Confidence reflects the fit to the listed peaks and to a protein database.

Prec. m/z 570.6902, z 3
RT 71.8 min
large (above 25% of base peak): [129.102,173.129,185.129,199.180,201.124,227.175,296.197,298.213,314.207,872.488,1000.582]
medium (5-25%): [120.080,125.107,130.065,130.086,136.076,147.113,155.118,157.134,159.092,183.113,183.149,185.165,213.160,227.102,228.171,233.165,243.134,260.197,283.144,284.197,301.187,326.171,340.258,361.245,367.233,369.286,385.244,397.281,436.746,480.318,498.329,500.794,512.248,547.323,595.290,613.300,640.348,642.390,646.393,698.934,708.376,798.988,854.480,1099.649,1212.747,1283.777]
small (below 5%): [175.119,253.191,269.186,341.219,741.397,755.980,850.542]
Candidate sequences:
  LSLLALVKPEVWTLK | 0.99
Modified residues: none | Theoretical neutral mass: 1709.0491 Da | Error: -0.2 ppm | Bonds covered: 13 of 14 | Species: Homo sapiens | Precursor neutral mass: 1709.049 Da
Ions assigned: 147.113 [y1], 260.197 [y2], 361.245 [y3], 547.323 [y4], 646.393 [y5], 872.488 [y7], 436.746 [y7(2+)], 1000.582 [y8], 500.794 [y8(2+)], 1099.649 [y9], 1283.777 [y11], 642.390 [y11(2+)], 698.934 [y12(2+)], 798.988 [y14(2+)], 201.124 [b2], 314.207 [b3], 498.329 [b5], 129.102 [y1-H2O], 130.086 [y1-NH3], 854.480 [y7-H2O], 183.113 [b2-H2O], 296.197 [b3-H2O], 480.318 [b5-H2O], 173.129 [a2], 157.134 [int(LA-CO)], 185.129 [int(LA)], 185.165 [int(LV-CO)], 199.180 [int(LL-CO)], 213.160 [int(LV)], 227.102 [int(PE)], 227.175 [int(LL)], 228.171 [int(VK)], 284.197 [int(ALV)], 298.213 [int(LLA)], 326.171 [int(PEV)], 385.244 [int(SLLA)], 397.281 [int(LALV)], 512.248 [int(PEVW)], 613.300 [int(PEVWT)], 159.092 [imm W]

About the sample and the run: Biological source: Homo sapiens. Sample details: clinical group: histologically normal; time: adult; material: monocytes; extract: basic reversed-phase peptide fractionation; method: basic reversed-phase fractionation, LTQ Orbitrap Elite; fraction: 07. Fragmentation | HCD.